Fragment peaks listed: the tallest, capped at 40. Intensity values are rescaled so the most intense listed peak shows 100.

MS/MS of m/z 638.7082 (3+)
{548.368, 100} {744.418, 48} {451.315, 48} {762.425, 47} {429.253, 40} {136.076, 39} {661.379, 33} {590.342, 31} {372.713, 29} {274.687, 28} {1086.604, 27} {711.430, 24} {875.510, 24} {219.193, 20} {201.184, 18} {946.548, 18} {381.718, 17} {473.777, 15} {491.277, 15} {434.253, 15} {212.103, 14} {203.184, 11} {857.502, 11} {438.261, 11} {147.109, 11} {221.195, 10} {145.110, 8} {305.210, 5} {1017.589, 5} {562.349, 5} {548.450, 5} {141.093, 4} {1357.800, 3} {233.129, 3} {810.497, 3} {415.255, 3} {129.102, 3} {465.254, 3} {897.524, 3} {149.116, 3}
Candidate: [+304.2054]-EGVATLAASVYPK[+304.2054]
Match confidence: 0.99
PTMs: an iTRAQ 8-plex tag on the N-terminus and an iTRAQ 8-plex tag on K13 | Chemical formula: C73[13C]14H144N20[15N]2O25 | Calculated monoisotopic mass: 1913.1083 Da | Precursor mass error: -2.9 ppm | Bonds covered: 12 of 12 | Observed mass: 1913.103 Da | Cleavage: one end was not made by the enzyme | Residues the ladder does not order: none
Ion assignments:
{548.368, 100}[y2+] {744.418, 48}[b5-H2O+] {451.315, 48}[y1+] {762.425, 47}[b5+] {429.253, 40}[?] {136.076, 39}[immonium Y] {661.379, 33}[b4+] {590.342, 31}[b3+] {372.713, 29}[?] {274.687, 28}[y2++] {1086.604, 27}[b9-H2O+] {711.430, 24}[y3+] {875.510, 24}[b6+] {219.193, 20}[?] {201.184, 18}[?] {946.548, 18}[b7+] {381.718, 17}[?] {473.777, 15}[?] {491.277, 15}[b2+] {434.253, 15}[b1+] {212.103, 14}[?] {203.184, 11}[?] {857.502, 11}[b6-H2O+] {438.261, 11}[?] {147.109, 11}[?] {221.195, 10}[?] {145.110, 8}[?] {305.210, 5}[whole tag] {1017.589, 5}[b8+] {562.349, 5}[a3+] {548.450, 5}[?] {141.093, 4}[?] {1357.800, 3}[?] {233.129, 3}[?] {810.497, 3}[y4+] {415.255, 3}[?] {129.102, 3}[?] {465.254, 3}[?] {897.524, 3}[y5+] {149.116, 3}[?]

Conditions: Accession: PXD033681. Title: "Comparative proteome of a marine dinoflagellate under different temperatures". Source organism: Prorocentrum donghaiense. Sample details: material: cells; medium: K medium in filtered seawater (30 psu); itraq mix: 19, 22, 25 and 28 °C, two biological replicates each. Proteins were cut into peptides with trypsin. Fragmentation: HCD; instrument: Q Exactive.